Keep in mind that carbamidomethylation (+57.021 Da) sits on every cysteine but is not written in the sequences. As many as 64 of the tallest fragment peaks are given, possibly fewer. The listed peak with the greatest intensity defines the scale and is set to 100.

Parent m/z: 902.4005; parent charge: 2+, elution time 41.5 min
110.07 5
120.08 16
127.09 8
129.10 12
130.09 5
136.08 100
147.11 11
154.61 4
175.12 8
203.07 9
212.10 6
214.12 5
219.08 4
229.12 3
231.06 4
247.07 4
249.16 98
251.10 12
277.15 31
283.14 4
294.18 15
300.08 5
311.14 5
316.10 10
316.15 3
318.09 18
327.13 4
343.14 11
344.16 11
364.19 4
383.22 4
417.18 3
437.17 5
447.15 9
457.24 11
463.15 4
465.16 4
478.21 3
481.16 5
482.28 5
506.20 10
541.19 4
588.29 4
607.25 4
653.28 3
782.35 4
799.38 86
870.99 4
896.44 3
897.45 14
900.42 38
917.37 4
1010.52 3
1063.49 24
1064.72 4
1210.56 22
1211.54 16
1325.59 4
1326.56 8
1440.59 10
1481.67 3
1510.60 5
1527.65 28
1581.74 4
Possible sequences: {"IYSN(deam)DFYTPNMYFK": "probable, 95%"}
Molecular formula: C86H114N16O25S
Mass error: +0.2 ppm
Cleavages seen: 11 of 13
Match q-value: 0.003
Measured neutral mass: 1802.786 Da
Residues the ladder does not order: I1-Y2, P9-N10
Assigned peaks:
136.08  imm. Y
249.16  a2
799.38  y6
900.42  y7
277.15  b2
1527.65  y12
1063.49  y8
1210.56  y9
120.08  imm. F
294.18  y2
251.10  YS internal
129.10  y1-18
457.24  y3
343.14  PNM internal
147.11  y1
506.20  PNMY internal
1440.59  y11
203.07  SN(deam) internal
212.10  PN internal
130.09  y1-17
481.16  YSN(deam)D internal
311.14  FY internal
1510.60  b12
364.19  b3
588.29  y4
283.14  FY-28 internal
465.16  SN(deam)DF internal
541.19  N(deam)DFY internal
1325.59  y10
782.35  y6-17
231.06  N(deam)D internal

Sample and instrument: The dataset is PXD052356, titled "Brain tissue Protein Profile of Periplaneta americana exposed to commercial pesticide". The sample was taken from Periplaneta americana. Sample details: material: brain tissue; treatment: commercial pesticide (Laxman Rekha). Enzymatic digestion was performed using trypsin. MS/MS on Q Exactive, fragmentation by HCD.